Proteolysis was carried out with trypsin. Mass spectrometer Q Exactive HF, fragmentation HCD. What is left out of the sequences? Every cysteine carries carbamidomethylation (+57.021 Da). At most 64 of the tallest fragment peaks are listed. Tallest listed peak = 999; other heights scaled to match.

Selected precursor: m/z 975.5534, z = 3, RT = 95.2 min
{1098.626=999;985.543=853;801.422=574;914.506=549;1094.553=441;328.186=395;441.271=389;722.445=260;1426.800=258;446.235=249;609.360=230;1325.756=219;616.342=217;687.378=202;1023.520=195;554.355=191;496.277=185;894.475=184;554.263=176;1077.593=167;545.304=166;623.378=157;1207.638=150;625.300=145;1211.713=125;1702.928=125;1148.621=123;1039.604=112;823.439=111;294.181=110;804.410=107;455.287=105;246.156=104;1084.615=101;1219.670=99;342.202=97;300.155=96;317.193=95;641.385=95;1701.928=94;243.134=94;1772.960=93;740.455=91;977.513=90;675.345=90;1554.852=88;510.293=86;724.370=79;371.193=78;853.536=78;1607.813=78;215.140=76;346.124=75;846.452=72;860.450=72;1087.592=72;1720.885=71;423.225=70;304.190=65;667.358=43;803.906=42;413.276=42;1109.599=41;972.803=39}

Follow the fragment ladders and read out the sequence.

The precursor ion at m/z 975.5534 carries charge 3+, so its neutral mass is 2923.638 Da.

y ladder (C-terminus first), start = water + proton (19.018):
y2 246.156: +227.138 = possibly A + R, or L/I + N, or Q + V (order not shown)
y3 317.193: +71.037 = A
y4 446.235: +129.042 = E
y5 545.304: +99.069 = V
y6 616.342: +71.038 = A
y7 687.378: +71.036 = A
y8 801.422: +114.044 = N
y9 914.506: +113.084 = L/I
y10 985.543: +71.037 = A
y11 1098.626: +113.083 = L/I
y12 1211.713: +113.087 = L/I
y13 1325.756: +114.043 = N
y14 1426.800: +101.044 = T
y15 1554.852: +128.052 = Q
y16 1701.928: +147.076 = F
y17 1772.960: +71.032 = A
Between the last y ion and the whole peptide (MH+): 1151.69 = a gap, left open

b-ion ladder, read starting at the N-terminus, from a single proton (1.007):
b(n) 328.186: +327.179 = a gap, left open
b(n) 441.271: +113.085 = L/I
b(n) 554.355: +113.084 = L/I
b(n) 641.385: +87.030 = S
b(n) 740.455: +99.070 = V
b(n) 853.536: +113.081 = L/I
b(n) 1039.604: +186.068 = possibly W, or A + D, or E + G (order not shown)

Joining the ladders at b 1039.604 and y 1772.960: 113.09 = L/I

Sequence with mass gaps: <gap 327.179>LLSVL<gap 186.068>LAFQTNLLALNAAVEA<gap 227.138>. Each L may be isoleucine.

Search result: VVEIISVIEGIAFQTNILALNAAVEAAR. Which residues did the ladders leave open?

The gap of 327.179 is VVE, calculated 327.179.
The gap of 186.068 is EG, calculated 186.064.
The gap of 227.138 is AR, calculated 227.138.
The peptide's calculated mass is 2923.638 Da.

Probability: 0.99
Matched peaks:
  246.156 y2+
  317.193 y3+
  446.235 y4+
  545.304 y5+
  616.342 y6+
  687.378 y7+
  801.422 y8+
  914.506 y9+
  985.543 y10+
  1098.626 y11+
  1211.713 y12+
  1325.756 y13+
  1426.800 y14+
  1554.852 y15+
  1701.928 y16+
  1772.960 y17+
  328.186 b3+
  441.271 b4+
  554.355 b5+
  641.385 b6+
  740.455 b7+
  853.536 b8+
  1039.604 b10+
  623.378 b6-H2O+
  722.445 b7-H2O+
  413.276 a4+
  215.140 EI-CO internal
  243.134 EI internal
  300.155 IEG internal
  342.202 VEI internal
  371.193 EGIA internal
  455.287 VEII internal
  1702.928 y16+ isotope